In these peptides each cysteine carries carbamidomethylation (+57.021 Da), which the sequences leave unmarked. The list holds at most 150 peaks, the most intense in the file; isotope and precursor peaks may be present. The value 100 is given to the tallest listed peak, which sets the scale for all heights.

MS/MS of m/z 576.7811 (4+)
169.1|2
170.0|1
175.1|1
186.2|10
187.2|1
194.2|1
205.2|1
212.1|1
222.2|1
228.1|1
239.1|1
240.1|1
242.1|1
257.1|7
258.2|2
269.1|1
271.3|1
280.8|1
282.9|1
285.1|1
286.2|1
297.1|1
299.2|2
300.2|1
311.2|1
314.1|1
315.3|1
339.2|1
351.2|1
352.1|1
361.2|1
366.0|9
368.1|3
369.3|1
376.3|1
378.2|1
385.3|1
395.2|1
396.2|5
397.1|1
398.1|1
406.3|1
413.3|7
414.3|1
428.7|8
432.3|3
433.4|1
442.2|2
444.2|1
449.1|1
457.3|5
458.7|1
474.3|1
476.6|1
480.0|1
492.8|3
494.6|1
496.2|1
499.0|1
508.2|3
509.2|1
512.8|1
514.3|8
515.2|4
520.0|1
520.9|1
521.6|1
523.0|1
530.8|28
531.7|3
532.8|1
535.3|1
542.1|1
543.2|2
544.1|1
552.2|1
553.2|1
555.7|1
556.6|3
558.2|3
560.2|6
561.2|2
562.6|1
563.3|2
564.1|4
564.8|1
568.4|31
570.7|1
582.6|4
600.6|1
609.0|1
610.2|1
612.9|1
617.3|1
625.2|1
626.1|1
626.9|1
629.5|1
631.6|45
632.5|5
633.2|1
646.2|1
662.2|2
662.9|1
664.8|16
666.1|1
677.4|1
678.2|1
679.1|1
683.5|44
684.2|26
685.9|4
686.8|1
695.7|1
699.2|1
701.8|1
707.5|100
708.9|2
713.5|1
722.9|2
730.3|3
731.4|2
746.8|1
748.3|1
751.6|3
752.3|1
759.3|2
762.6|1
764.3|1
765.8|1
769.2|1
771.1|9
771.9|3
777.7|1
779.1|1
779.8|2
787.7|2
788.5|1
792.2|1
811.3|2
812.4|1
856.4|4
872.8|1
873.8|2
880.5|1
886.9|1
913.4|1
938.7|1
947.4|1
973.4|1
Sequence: GQAGVM(ox)GFP(ox)GPKGTAGEP(ox)GKAGER (outside chance, 35%); GQAGVMGFP(ox)GP(ox)KGTAGEP(ox)GKAGER (outside chance, 30%)
The site of the modification is ambiguous.
Neutral mass: 2303.095 Da
Fragment ions under the best match: 707.5 = y22+++; 631.6 = y19+++; 683.5 = y21+++; 664.8 = y20+++; 186.2 = b2; 366.0 = y7++; 771.1 = y16++; 514.3 = y16+++; 257.1 = b3; 413.3 = b5; 396.2 = b5-NH3; 730.3 = y7; 432.3 = y4; 169.1 = b2-NH3; 414.3 = b5 iso1; 433.4 = y4 iso1; 397.1 = b5-NH3 iso1

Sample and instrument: organism=Mus musculus. The sample: treatment: pulsed SILAC heavy lysine diet. Protein digestion was performed with trypsin. Fragmentation = CID. Low-resolution MS/MS; allow 0.5 m/z on fragment masses.